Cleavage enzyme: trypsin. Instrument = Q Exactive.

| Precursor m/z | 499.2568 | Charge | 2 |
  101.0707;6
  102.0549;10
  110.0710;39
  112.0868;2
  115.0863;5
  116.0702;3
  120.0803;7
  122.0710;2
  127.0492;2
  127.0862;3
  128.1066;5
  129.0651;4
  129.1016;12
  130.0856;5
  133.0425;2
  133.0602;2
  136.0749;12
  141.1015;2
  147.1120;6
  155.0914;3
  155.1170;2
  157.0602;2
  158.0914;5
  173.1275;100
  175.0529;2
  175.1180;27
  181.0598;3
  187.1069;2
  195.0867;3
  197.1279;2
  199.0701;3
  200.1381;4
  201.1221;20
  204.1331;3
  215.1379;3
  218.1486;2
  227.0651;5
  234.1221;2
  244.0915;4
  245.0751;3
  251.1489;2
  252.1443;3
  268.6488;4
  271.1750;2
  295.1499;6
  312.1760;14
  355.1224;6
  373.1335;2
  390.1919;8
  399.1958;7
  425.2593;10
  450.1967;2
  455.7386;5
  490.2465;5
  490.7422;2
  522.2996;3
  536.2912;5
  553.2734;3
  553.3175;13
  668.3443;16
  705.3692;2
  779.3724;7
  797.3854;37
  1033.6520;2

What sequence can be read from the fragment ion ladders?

A neutral mass of 996.499 Da follows from the precursor at m/z 499.2568 with charge 2+.

Here is the y series, read from the C-terminus and starting from water plus a proton (19.018):
y1 175.1180: +156.1002 = R
y2 312.1760: +137.0580 = H
y3 425.2593: +113.0833 = L/I
y4 553.3175: +128.0582 = Q
y5 668.3443: +115.0268 = D
y6 797.3854: +129.0411 = E
How far from the last y ion to MH+? 200.12 = a gap that may be L/I + S, or T + V (this step gives no order)

That gives (200.12 Da)EDQLHR; these steps do not settle the rest. I and L are not distinguished.

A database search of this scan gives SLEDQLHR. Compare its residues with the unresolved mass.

SL weighs 200.116, for the gap of 200.12.
Peptide mass: 996.499 Da (calculated).

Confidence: secure
Assignments: [(101.0707, "immonium Q"), (102.0549, "immonium E"), (110.0710, "immonium H"), (112.0868, "immonium R-NH3"), (158.0914, "y1-NH3"), (173.1275, "a2"), (175.1180, "y1"), (201.1221, "b2"), (227.0651, "int ED-H2O"), (244.0915, "int DQ"), (245.0751, "int ED"), (251.1489, "int LH"), (268.6488, "y4-NH3^2"), (295.1499, "y2-NH3"), (312.1760, "y2"), (355.1224, "int EDQ-H2O"), (373.1335, "int EDQ"), (390.1919, "y6-H2O^2"), (399.1958, "y6^2"), (425.2593, "y3"), (455.7386, "y7^2"), (490.2465, "precursor-H2O^2"), (490.7422, "precursor-NH3^2"), (536.2912, "y4-NH3"), (553.3175, "y4"), (668.3443, "y5"), (779.3724, "y6-H2O"), (797.3854, "y6")]